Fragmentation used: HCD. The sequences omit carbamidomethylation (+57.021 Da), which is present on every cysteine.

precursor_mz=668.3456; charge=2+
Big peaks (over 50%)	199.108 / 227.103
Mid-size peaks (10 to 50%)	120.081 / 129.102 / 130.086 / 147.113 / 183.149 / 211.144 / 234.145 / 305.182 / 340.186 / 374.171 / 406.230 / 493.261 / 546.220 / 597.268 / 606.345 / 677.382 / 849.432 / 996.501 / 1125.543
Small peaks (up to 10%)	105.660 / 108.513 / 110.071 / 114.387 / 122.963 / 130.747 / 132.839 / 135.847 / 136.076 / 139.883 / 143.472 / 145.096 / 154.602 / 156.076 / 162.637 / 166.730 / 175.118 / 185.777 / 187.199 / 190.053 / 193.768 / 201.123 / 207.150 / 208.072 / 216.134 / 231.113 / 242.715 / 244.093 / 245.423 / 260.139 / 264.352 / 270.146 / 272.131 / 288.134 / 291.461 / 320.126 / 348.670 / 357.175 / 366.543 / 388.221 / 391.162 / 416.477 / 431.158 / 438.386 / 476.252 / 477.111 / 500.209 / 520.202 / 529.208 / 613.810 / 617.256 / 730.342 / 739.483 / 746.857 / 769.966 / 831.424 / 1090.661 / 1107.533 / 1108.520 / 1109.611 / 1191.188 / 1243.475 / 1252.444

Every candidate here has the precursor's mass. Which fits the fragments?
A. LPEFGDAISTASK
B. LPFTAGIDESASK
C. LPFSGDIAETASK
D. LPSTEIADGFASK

It is A, LPEFGDAISTASK.

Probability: 99%
Labelled peaks: 120.081 -> Imm-F, 129.102 -> y(1)-H2O, 130.086 -> y(1)-NH3, 147.113 -> y(1), 183.149 -> a(2), 199.108 -> internal PE-CO, 201.123 -> internal IS, 211.144 -> b(2), 216.134 -> y(2)-H2O, 227.103 -> internal PE, 234.145 -> y(2), 244.093 -> internal GDA, 305.182 -> y(3), 320.126 -> internal FGD, 340.186 -> b(3), 357.175 -> internal GDAI, 374.171 -> internal PEF, 388.221 -> y(4)-H2O, 391.162 -> internal FGDA, 406.230 -> y(4), 493.261 -> y(5), 546.220 -> internal PEFGD, 606.345 -> y(6), 617.256 -> internal PEFGDA, 677.382 -> y(7), 730.342 -> b(7), 831.424 -> y(9)-H2O, 849.432 -> y(9), 996.501 -> y(10), 1107.533 -> y(11)-H2O, 1108.520 -> y(11)-NH3, 1125.543 -> y(11)